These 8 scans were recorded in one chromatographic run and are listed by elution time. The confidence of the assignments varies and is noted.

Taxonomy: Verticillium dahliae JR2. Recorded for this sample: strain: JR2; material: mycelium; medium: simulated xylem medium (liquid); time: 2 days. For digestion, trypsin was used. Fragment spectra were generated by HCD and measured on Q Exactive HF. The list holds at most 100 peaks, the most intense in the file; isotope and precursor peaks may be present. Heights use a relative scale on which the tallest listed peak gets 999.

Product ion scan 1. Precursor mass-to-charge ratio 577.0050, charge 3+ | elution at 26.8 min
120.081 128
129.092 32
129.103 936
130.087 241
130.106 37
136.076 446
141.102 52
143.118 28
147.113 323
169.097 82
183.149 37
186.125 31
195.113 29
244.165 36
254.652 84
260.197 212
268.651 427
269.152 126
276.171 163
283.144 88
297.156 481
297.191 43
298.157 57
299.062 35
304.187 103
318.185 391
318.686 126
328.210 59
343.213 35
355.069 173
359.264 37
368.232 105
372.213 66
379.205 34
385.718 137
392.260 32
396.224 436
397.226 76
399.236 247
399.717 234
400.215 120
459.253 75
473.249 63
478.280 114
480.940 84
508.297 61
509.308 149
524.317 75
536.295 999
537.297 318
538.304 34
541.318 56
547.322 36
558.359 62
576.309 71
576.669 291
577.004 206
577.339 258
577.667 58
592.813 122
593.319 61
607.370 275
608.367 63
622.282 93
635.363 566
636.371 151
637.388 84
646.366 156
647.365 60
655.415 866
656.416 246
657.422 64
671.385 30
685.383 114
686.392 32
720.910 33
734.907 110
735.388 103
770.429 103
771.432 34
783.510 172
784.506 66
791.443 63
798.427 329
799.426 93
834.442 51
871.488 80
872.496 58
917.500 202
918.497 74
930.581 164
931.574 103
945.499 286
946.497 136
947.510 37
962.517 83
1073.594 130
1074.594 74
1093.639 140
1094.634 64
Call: RLEHVYFKPAQVIK picked at isotope +1
Conf.: almost certain, 99%
Other possibilities: nothing close
Modified residues: none | Share of listed intensity explained: 82% | Organism: Verticillium dahliae
Explained peaks:
536.295 b4
129.103 y1-H2O
655.415 y6
635.363 b5
297.156 internal-PAQ
136.076 imm Y
396.224 internal-PAQV
268.651 b4 2+
318.185 b5 2+
798.427 b6
147.113 y1
537.297 b4 isotope
576.669 precursor 3+
945.499 b7
607.370 a5
577.339 precursor 3+ 2nd isotope
399.236 b3
656.416 y6 isotope
130.087 y1-NH3
399.717 b6 2+
260.197 y2
577.004 precursor 3+ isotope
917.500 a7
783.510 y7
930.581 y8
276.171 internal-FK
636.371 b5 isotope
509.308 internal-PAQVI
1093.639 y9
946.497 b7 isotope
1073.594 b8
120.081 imm F
269.152 b4 2+ isotope
318.686 b5 2+ isotope
400.215 b6 2+ isotope
685.383 b11 2+
734.907 b12 2+
770.429 a6
799.426 b6 isotope
169.097 internal-PA
397.226 internal-PAQV isotope
918.497 a7 isotope
1074.594 b8 isotope
1094.634 y9 isotope
657.422 y6 2nd isotope
473.249 b7 2+
791.443 b13 2+
608.367 a5 isotope
558.359 y5
508.297 a4
328.210 y6 2+
298.157 internal-PAQ isotope
141.102 internal-PA-CO
297.191 internal-KPA
130.106 y1-H2O isotope
359.264 y3
547.322 y9 2+
244.165 y4 2+
771.432 a6 isotope
538.304 internal-VYFK
720.910 y12-H2O 2+
392.260 y7 2+

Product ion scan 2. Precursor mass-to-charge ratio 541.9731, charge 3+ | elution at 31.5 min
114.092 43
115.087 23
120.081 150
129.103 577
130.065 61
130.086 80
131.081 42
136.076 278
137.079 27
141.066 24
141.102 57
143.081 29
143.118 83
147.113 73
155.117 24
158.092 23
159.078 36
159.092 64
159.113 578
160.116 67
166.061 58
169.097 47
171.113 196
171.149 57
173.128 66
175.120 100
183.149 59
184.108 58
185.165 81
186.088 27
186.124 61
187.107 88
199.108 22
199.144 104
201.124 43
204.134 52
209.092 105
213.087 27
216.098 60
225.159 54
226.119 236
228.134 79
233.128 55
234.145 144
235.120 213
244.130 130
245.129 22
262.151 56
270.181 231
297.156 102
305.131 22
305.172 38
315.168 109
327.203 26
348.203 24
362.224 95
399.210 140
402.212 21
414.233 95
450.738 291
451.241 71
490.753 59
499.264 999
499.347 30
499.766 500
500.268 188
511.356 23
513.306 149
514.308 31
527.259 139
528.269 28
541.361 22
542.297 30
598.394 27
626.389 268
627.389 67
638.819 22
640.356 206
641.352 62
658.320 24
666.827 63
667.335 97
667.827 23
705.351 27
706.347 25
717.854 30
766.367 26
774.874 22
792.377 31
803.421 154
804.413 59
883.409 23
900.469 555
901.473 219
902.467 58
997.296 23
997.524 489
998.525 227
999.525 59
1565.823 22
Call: DKAVVLPPYLQHSR picked at isotope +1
Conf.: almost certain, 99%
Other possibilities: nothing close
Modified residues: none | Share of listed intensity explained: 61%
Explained peaks:
499.264 y8 2+
900.469 y7
499.766 y8 2+ isotope
997.524 y8
450.738 y7 2+
136.076 imm Y
626.389 b6
226.119 b2-H2O
270.181 internal-AVV
998.525 y8 isotope
901.473 y7 isotope
640.356 y5
171.113 internal-AV
500.268 y8 2+ 2nd isotope
803.421 y6
513.306 b5
399.210 y3
244.130 b2
315.168 b3
199.144 internal-VV
297.156 b3-H2O
175.120 y1
414.233 b4
362.224 b7 2+
143.118 internal-AV-CO
451.241 y7 2+ isotope
627.389 b6 isotope
999.525 y8 2nd isotope
490.753 y8-NH3 2+
171.149 internal-VV-CO
262.151 y2
514.308 b5 isotope
598.394 a6
137.079 imm Y isotope
158.092 y1-NH3
199.108 b4-NH3 2+
245.129 y2-NH3
402.212 y6 2+

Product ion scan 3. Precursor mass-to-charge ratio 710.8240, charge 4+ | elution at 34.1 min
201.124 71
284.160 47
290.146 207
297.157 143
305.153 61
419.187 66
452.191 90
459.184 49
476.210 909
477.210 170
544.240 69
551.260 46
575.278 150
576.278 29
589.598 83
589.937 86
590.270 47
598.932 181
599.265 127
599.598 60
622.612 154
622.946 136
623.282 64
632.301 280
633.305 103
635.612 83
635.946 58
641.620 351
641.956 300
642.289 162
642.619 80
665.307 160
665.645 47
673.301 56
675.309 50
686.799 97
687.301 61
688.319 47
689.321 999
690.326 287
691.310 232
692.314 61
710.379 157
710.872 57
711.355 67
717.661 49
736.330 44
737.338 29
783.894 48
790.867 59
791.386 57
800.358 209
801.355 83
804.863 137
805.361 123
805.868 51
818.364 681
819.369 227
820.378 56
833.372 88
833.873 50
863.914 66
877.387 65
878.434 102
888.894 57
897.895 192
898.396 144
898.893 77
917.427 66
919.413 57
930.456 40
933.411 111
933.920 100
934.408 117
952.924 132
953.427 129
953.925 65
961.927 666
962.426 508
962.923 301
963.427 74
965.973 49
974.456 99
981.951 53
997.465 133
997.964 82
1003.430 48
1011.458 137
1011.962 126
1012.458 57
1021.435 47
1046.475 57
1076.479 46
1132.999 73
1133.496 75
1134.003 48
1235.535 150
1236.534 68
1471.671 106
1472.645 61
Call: EREEFWGSVDHVHGEAGVEGGVGEDR picked at isotope +1
Conf.: almost certain, 99%
Other possibilities: nothing close
Modified residues: none | Share of listed intensity explained: 83% | Organism: Verticillium dahliae
Explained peaks:
689.321 y7
476.210 y4
818.364 y8
961.927 b17 2+
962.426 b17 2+ isotope
641.620 b17 3+
962.923 b17 2+ 2nd isotope
641.956 b17 3+ isotope
690.326 y7 isotope
632.301 y6
691.310 b5
819.369 y8 isotope
800.358 y8-H2O
290.146 y2
897.895 b15 2+
598.932 b15 3+
477.210 y4 isotope
642.289 b17 3+ 2nd isotope
622.612 b16 3+
1235.535 b10
575.278 y5
898.396 b15 2+ isotope
804.863 b13 2+
1011.458 b18 2+
622.946 b16 3+ isotope
952.924 b17-H2O 2+
953.427 b17-H2O 2+ isotope
599.265 b15 3+ isotope
1011.962 b18 2+ isotope
805.361 b13 2+ isotope
934.408 b7
933.411 b16 2+
1471.671 b12
633.305 y6 isotope
933.920 b16 2+ isotope
974.456 y10
686.799 b11 2+
833.372 b14 2+
801.355 y8-H2O isotope
642.619 b17 3+ 3rd isotope
898.893 b15 2+ 2nd isotope
1133.496 b21 2+ isotope
963.427 b17 2+ 3rd isotope
1132.999 b21 2+
544.240 b4
1236.534 b10 isotope
419.187 y3
917.427 y9
953.925 b17-H2O 2+ 2nd isotope
877.387 b6
623.282 b16 3+ 2nd isotope
692.314 b5 isotope
687.301 b11 2+ isotope
599.598 b15 3+ 2nd isotope
1012.458 b18 2+ 2nd isotope
888.894 b15-H2O 2+
673.301 b5-H2O
820.378 y8 2nd isotope
981.951 y20 2+
805.868 b13 2+ 2nd isotope
833.873 b14 2+ isotope
459.184 y4-NH3
717.661 b19 3+
1134.003 b21 2+ 2nd isotope
1003.430 b8-H2O
1021.435 b8
736.330 b12 2+
576.278 y5 isotope

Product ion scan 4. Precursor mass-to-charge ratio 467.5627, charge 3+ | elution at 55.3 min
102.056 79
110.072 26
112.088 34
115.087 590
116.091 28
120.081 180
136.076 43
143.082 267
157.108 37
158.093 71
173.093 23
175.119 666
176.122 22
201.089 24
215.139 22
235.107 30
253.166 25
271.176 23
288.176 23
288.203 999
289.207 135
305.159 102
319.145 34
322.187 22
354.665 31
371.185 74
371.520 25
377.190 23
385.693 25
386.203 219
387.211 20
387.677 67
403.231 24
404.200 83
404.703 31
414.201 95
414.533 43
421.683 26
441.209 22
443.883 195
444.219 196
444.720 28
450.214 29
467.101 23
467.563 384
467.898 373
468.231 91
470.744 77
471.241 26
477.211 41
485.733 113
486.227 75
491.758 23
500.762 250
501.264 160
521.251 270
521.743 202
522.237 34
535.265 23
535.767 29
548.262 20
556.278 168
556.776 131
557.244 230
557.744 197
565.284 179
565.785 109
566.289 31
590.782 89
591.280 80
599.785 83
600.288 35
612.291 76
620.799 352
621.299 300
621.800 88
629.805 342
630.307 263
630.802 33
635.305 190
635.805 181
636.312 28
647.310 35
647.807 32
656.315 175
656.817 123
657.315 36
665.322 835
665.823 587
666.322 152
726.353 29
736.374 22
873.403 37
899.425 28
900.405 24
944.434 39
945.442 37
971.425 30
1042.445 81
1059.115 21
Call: AAEEIIAVYDIR and a calcium ion in place of two protons (+37.947 Da), position not fixed by the fragments
Conf.: highly likely, 90%
Other possibilities: nothing close
Organism: Verticillium dahliae
Explained peaks:
288.203 y2
665.322 y11 2+
175.119 y1
115.087 a2
665.823 y11 2+ isotope
467.563 precursor 3+
467.898 precursor 3+ isotope
620.799 y10-H2O 2+
629.805 y10 2+
621.299 y10-H2O 2+ isotope
143.082 b2
630.307 y10 2+ isotope
500.762 y8 2+
444.219 y7 2+
443.883 y11 3+
565.284 y9 2+
656.315 y11-H2O 2+
556.278 y9-H2O 2+
501.264 y8 2+ isotope
666.322 y11 2+ 2nd isotope
289.207 y2 isotope
556.776 y9-H2O 2+ isotope
656.817 y11-H2O 2+ isotope
565.785 y9 2+ isotope
468.231 precursor 3+ 2nd isotope
621.800 y10-H2O 2+ 2nd isotope
102.056 imm E
158.093 y1-NH3
387.677 y6 2+
136.076 imm Y
157.108 y1-H2O
657.315 y11-H2O 2+ 2nd isotope
112.088 imm R-NH3
566.289 y9 2+ 2nd isotope
116.091 a2 isotope
444.720 y7 2+ isotope
201.089 internal-AE
271.176 y2-NH3
491.758 y8-H2O 2+
377.190 y9 3+
173.093 internal-AE-CO
176.122 y1 isotope

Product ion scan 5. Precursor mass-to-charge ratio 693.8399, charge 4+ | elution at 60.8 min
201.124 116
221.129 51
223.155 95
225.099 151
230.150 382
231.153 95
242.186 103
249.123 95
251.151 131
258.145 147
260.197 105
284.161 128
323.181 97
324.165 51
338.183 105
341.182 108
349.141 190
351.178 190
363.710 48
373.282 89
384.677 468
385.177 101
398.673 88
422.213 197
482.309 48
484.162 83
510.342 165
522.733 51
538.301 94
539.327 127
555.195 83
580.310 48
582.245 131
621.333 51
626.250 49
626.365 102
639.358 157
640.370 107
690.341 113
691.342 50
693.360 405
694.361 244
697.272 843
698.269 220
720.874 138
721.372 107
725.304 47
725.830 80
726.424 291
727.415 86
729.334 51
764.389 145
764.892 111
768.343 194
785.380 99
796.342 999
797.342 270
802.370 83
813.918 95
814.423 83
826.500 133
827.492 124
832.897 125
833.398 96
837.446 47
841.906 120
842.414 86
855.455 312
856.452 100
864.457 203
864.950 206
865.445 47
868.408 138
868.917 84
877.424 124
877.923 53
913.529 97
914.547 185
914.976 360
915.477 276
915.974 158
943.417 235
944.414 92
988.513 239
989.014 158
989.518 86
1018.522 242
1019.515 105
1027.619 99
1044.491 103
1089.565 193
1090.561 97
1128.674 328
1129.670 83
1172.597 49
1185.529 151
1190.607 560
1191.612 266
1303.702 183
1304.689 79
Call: AAAHAC[+57.0215]DVFTTVSHITAYESEHLLK picked at isotope +1
Conf.: almost certain, 99%
Other possibilities: nothing close
Modified residues: carbamidomethylation on C6 | Share of listed intensity explained: 67% | Organism: Verticillium dahliae
Explained peaks:
796.342 b8
697.272 b7
1190.607 y10
914.976 y16 2+
855.455 y7
726.424 y6
915.477 y16 2+ isotope
797.342 b8 isotope
1191.612 y10 isotope
1018.522 y8
988.513 y17 2+
943.417 b9
698.269 b7 isotope
864.457 y15 2+
422.213 b5
768.343 a8
1089.565 y9
351.178 b4
349.141 b7 2+
1303.702 y11
510.342 y4
989.014 y17 2+ isotope
915.974 y16 2+ 2nd isotope
225.099 internal-SH
764.389 y13 2+
720.874 y12 2+
868.408 b17-H2O 2+
251.151 internal-HI
582.245 b6
832.897 b16-H2O 2+
877.424 b17 2+
841.906 b16 2+
201.124 internal-TV
764.892 y13 2+ isotope
721.372 y12 2+ isotope
260.197 y2
338.183 internal-SHI
242.186 y2-H2O
856.452 y7 isotope
1090.561 y9 isotope
323.181 a4
833.398 b16-H2O 2+ isotope
249.123 internal-FT
813.918 y14 2+
223.155 internal-HI-CO
944.414 b9 isotope
373.282 y3
398.673 b8 2+
842.414 b16 2+ isotope
989.518 y17 2+ 2nd isotope
868.917 b17-H2O 2+ isotope
814.423 y14 2+ isotope
484.162 internal-HAC[+57.0215]D
725.830 b14-H2O 2+
877.923 b17 2+ isotope
221.129 internal-FT-CO
324.165 internal-VSH
522.733 b10 2+
1172.597 y10-H2O
363.710 y6 2+
837.446 y7-H2O

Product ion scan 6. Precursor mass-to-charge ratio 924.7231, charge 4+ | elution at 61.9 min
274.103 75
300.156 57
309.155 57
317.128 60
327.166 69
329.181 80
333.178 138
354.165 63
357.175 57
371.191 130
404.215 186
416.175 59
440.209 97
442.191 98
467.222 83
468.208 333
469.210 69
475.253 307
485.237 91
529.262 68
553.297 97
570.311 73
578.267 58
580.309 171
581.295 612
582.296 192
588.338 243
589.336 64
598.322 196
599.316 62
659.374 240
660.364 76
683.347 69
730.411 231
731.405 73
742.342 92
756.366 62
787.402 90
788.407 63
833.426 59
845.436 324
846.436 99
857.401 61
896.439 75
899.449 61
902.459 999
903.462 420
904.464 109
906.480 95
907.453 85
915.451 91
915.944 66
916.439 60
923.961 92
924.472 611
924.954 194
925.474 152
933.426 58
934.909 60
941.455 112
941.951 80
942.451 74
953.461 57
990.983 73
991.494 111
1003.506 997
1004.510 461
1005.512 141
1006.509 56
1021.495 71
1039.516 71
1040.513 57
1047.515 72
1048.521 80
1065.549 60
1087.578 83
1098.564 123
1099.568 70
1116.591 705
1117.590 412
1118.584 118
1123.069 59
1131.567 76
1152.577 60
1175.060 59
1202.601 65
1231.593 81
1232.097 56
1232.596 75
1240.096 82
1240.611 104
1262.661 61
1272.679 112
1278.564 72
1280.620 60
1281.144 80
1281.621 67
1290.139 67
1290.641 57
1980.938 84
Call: QLENLPTQN[+0.9840]GDKPVKDAIIADC[+57.0215]GVLTGDAALAADAK picked at isotope +2
Conf.: highly likely, 85%
Other possibilities: nothing close
Modified residues: deamidation on N9 and carbamidomethylation on C22 | Share of listed intensity explained: 68%
Explained peaks:
902.459 y10
1003.506 y11
1116.591 y12
581.295 b5-NH3
1004.510 y11 isotope
903.462 y10 isotope
1117.590 y12 isotope
468.208 b4-NH3
845.436 y9
475.253 y5
588.338 y6
659.374 y7
730.411 y8
598.322 b5
582.296 b5-NH3 isotope
404.215 y4
580.309 b5-H2O
1005.512 y11 2nd isotope
333.178 y3
371.191 b3
1118.584 y12 2nd isotope
1272.679 y14
904.464 y10 2nd isotope
846.436 y9 isotope
442.191 internal-PTQN[+0.9840]
906.480 b8-H2O
485.237 b4
907.453 b8-NH3
467.222 b4-H2O
1231.593 b23-NH3 2+
1281.144 b24-NH3 2+
1232.596 b23-NH3 2+ 2nd isotope
274.103 internal-TGD
1039.516 b9
1021.495 b9-H2O
327.166 internal-PTQ
469.210 b4-NH3 isotope
1202.601 b22-H2O 2+
354.165 b3-NH3
1065.549 b20-NH3 2+
317.128 internal-C[+57.0215]GV
416.175 internal-N[+0.9840]GDK
1123.069 b21-NH3 2+
309.155 internal-PTQ-H2O
357.175 internal-LEN
1040.513 b9 isotope
300.156 internal-DAI
1006.509 y11 3rd isotope
1232.097 b23-NH3 2+ isotope

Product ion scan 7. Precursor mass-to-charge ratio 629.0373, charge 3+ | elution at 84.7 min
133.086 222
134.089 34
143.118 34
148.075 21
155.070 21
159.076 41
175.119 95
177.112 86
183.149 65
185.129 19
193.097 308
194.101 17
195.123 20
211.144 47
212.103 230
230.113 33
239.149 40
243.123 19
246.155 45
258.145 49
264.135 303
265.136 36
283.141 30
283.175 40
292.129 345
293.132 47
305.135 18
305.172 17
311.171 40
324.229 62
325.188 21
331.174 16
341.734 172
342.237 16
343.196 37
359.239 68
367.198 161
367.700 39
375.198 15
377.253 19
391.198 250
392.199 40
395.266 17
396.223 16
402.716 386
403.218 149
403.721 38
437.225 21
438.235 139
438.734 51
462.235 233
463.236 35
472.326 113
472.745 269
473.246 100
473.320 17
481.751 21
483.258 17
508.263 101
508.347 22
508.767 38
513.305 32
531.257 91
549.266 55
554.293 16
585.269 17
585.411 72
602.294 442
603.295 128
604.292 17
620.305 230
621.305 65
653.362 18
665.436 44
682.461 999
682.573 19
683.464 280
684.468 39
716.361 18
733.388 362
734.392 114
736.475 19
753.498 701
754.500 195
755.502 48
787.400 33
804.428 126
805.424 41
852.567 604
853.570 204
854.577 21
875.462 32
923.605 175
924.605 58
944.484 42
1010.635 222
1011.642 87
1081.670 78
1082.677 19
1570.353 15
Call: [+57.0215]-YAVASALAASAVAPLLLAR
Conf.: more likely than not, 65%
Other possibilities: nothing close
Explained peaks:
682.461 y6
753.498 y7
852.567 y8
602.294 b6-H2O
733.388 b7
292.129 b2
193.097 a1
264.135 a2
683.464 y6 isotope
391.198 b3
462.235 b4
620.305 b6
212.103 internal-ASA-H2O
1010.635 y10
853.570 y8 isotope
754.500 y7 isotope
923.605 y9
341.734 y6 2+
603.295 b6-H2O isotope
804.428 b8
734.392 b7 isotope
472.326 y4
175.119 y1
531.257 b5-H2O
1011.642 y10 isotope
1081.670 y11
585.411 y5
359.239 y3
621.305 b6 isotope
183.149 internal-PL-CO
324.229 internal-PLL
924.605 y9 isotope
549.266 b5
258.145 internal-VAS
755.502 y7 2nd isotope
211.144 internal-PL
293.132 b2 isotope
246.155 y2
665.436 y6-NH3
944.484 b10-H2O
159.076 internal-AS
392.199 b3 isotope
684.468 y6 2nd isotope
343.196 internal-ASAL
265.136 a2 isotope
463.236 b4 isotope
230.113 internal-ASA
875.462 b9
508.347 internal-PLLLA
854.577 y8 2nd isotope
736.475 y7-NH3
185.129 internal-AL
1082.677 y11 isotope
377.253 y7 2+
395.266 internal-APLL
194.101 a1 isotope
342.237 y6 2+ isotope

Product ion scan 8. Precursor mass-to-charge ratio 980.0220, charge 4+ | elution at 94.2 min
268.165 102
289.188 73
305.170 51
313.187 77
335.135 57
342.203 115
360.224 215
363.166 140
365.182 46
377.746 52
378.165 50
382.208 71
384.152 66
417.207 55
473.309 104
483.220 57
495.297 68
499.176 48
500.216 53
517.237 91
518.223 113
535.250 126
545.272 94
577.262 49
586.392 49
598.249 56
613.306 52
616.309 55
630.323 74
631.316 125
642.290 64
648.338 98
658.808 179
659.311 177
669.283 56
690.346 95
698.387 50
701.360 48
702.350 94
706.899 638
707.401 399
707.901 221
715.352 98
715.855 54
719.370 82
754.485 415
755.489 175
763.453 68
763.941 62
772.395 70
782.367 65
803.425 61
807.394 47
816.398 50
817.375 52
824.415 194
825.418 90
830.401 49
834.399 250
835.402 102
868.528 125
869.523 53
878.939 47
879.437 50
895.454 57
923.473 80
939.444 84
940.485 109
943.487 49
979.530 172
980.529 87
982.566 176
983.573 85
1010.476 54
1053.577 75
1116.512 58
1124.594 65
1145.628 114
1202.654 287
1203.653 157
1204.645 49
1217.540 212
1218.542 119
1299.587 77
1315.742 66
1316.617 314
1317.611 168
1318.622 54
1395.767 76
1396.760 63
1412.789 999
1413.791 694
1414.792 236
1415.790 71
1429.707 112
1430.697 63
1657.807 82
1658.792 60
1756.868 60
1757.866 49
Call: SIGNYIADPDGNVLLDVYAQIASIPLGYNNPALIAAAK picked at isotope +2
Conf.: highly likely, 95%
Other possibilities: nothing close
Modified residues: none | Share of listed intensity explained: 75%
Explained peaks:
1412.789 y14
1413.791 y14 isotope
706.899 y14 2+
754.485 y8
707.401 y14 2+ isotope
1316.617 b13
1202.654 y12
834.399 b8
1414.792 y14 2nd isotope
707.901 y14 2+ 2nd isotope
360.224 y4
1217.540 b12
659.311 internal-PLGYNN
982.566 y10
755.489 y8 isotope
1317.611 b13 isotope
1203.653 y12 isotope
363.166 internal-YAQ
535.250 b5
631.316 b6-NH3
868.528 y9
1218.542 b12 isotope
342.203 internal-LLD
1145.628 y11
518.223 b5-NH3
1429.707 b14
473.309 y5
835.402 b8 isotope
268.165 internal-PLG
648.338 b6
545.272 internal-PLGYN
702.350 b7-NH3
517.237 b5-H2O
983.573 y10 isotope
1657.807 b16
719.370 b7
1299.587 b13-NH3
313.187 internal-AQI
1395.767 y14-NH3
630.323 b6-H2O
289.188 y3
1415.790 y14 3rd isotope
763.453 y15 2+
1315.742 y13
384.152 internal-PDGN
1396.760 y14-NH3 isotope
1756.868 b17
483.220 internal-PDGNV
335.135 internal-GNY
1318.622 b13 2nd isotope
377.746 y8 2+
817.375 b8-NH3
698.387 y14-NH3 2+
378.165 internal-DVY
816.398 b8-H2O
586.392 y6
1757.866 b17 isotope
701.360 b7-H2O